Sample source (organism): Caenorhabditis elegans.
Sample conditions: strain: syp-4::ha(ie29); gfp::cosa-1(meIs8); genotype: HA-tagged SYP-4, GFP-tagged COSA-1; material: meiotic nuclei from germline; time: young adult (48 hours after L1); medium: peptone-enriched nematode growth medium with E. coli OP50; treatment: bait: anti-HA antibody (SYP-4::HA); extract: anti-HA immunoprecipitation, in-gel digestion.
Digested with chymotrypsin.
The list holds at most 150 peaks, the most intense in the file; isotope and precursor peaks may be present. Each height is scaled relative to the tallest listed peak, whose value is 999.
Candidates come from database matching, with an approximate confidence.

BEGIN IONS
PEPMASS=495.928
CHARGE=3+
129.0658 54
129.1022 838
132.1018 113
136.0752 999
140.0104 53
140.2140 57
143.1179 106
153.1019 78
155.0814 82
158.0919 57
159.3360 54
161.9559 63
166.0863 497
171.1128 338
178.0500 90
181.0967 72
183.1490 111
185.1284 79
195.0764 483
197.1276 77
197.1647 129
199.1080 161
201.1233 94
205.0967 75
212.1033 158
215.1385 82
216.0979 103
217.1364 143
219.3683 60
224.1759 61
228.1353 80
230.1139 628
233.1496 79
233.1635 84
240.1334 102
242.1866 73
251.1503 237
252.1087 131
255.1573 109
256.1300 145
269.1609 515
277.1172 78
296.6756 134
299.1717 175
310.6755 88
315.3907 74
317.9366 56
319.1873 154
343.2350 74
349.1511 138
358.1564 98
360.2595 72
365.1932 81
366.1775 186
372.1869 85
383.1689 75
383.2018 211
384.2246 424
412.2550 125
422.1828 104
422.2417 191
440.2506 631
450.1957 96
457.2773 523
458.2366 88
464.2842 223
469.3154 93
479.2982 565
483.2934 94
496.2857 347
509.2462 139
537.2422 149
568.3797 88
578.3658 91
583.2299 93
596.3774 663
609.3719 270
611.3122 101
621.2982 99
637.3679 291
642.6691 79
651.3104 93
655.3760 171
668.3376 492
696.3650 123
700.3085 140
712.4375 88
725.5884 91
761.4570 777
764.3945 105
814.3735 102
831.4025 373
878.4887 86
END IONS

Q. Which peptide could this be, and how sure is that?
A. KLTNPTYGDLNHL [confident, 99%]

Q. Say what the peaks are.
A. 132.1018 y1, 136.0752 imm. Y, 224.1759 b2-H2O, 240.1334 y4-NH3²⁺, 242.1866 b2, 251.1503 y2-H2O, 269.1609 y2, 319.1873 b6-H2O²⁺, 343.2350 b3, 365.1932 y3-H2O, 366.1775 y3-NH3, 383.2018 y3, 440.2506 b4-NH3, 457.2773 b4, 611.3122 y5, 637.3679 b6-H2O, 651.3104 y6-NH3, 655.3760 b6, 668.3376 y6, 814.3735 y7-NH3, 831.4025 y7

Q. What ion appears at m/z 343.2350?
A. The ion observed at m/z 343.2350 is b3. It represents the first 3 residues (KLT), charge 1+.

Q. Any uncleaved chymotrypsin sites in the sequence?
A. 3; cleavage was missed after L2, Y7 and L10.

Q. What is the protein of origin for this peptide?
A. Tubulin beta-2 chain (tbb-2, P52275), residues 216 to 228 (other genes whose proteins hold it: 1).

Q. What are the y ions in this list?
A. y1, y2, y3, y5, y6 and y7.